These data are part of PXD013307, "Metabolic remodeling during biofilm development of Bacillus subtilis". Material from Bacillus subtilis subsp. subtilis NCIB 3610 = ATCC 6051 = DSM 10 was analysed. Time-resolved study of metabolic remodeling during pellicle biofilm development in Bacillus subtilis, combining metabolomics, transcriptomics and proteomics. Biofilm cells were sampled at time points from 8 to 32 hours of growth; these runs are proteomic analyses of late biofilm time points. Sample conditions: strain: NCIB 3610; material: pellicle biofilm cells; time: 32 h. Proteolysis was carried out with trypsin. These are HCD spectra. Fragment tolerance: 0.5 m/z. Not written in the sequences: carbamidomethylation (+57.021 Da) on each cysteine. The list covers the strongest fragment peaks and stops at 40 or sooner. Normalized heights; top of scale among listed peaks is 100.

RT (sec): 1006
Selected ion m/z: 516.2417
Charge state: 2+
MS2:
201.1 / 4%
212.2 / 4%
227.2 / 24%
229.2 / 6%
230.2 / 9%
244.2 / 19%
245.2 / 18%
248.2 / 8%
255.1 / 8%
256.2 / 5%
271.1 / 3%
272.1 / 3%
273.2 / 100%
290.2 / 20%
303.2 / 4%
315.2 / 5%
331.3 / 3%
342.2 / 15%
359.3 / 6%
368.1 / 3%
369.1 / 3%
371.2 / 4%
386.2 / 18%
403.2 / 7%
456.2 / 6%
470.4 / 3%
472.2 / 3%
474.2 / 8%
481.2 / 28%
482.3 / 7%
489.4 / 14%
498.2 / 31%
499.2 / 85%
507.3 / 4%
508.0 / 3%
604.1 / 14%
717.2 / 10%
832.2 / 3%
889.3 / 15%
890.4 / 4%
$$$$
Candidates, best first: {"AAGDLDGEQR": 0.99}
Modified residues: none | Calculated monoisotopic mass: 1030.4680 Da | Intensity explained: 17% | Cleavages seen: 5 of 9 | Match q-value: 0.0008 | Protein's organism: Bacillus subtilis
Fragment ions: y2 (303.2), b4 (315.2), y6²⁺ (359.3), y9²⁺ (481.2), precursor-H2O²⁺ (507.3), y5 (604.1), y6 (717.2), y8 (889.3), y8+i (890.4)